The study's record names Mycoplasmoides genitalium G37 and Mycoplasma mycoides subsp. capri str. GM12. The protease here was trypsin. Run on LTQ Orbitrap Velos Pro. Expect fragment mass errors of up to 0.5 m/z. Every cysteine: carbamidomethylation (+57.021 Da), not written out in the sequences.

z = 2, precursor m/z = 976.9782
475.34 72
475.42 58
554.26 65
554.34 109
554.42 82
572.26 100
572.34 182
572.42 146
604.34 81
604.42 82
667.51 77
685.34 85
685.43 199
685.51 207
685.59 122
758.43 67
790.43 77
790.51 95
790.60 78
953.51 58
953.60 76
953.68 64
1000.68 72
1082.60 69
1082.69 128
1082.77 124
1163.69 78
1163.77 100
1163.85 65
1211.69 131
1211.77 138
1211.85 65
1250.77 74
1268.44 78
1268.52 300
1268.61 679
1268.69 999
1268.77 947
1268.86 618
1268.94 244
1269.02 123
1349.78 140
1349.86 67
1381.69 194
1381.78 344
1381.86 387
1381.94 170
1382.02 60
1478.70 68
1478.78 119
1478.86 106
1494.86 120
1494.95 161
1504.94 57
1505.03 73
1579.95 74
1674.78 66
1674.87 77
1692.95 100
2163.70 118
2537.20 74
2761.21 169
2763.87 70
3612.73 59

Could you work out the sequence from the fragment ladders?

The neutral mass calculated from the precursor m/z 976.9782 and charge 2+ is 1951.942 Da.

y series | from C-terminus | start H2O + H+ (19.018):
y? 475.34: +456.32 = an unread stretch
y? 604.42: +129.08 = E
y? 790.51: +186.09 = W
y? 953.60: +163.09 = Y
y? 1082.69: +129.09 = E
y? 1211.77: +129.08 = E
y? 1268.69: +56.92 = G
y? 1381.86: +113.17 = L/I
y? 1494.95: +113.09 = L/I
Step from the last y ion to MH+: 458.00 = an unread stretch

b ions, from the N-terminus, starting at a proton (1.007):
b? 572.34: +571.33 = an unread stretch
b? 685.51: +113.17 = L/I
b? 1000.68: +315.17 = possibly E + W (order not shown)
b? 1163.77: +163.09 = Y
b? 1349.78: +186.01 = W
b? 1478.78: +129.00 = E
b? 1579.95: +101.17 = T
b? 1692.95: +113.00 = L/I
MH+ minus water minus the last b ion: 241.99 = possibly E + L/I, or K/Q + N (order not shown)

From these steps alone: <458.00>LLGEEYWETL<241.99>. Read L as L or I.

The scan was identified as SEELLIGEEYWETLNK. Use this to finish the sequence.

458.00 Da is SEEL, whose residues add up to 458.201.
241.99 Da is NK, whose residues add up to 242.138.
Peptide mass: 1951.941 Da (calculated).

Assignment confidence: firm
Labelled peaks: 1268.69 [y10]; 1381.86 [y11]; 685.51 [b6]; 572.34 [b5]; 1494.95 [y12]; 1349.78 [b11]; 1211.77 [y9]; 1082.69 [y8]; 1478.78 [b12]; 554.34 [b5-H2O]; 1692.95 [b14]; 1163.77 [b10]; 790.51 [y6]; 604.42 [y5]; 667.51 [b6-H2O]; 1674.87 [b14-H2O]; 953.60 [y7]; 1579.95 [b13]; 1250.77 [y10-H2O]; 1000.68 [b9]; 475.34 [y4]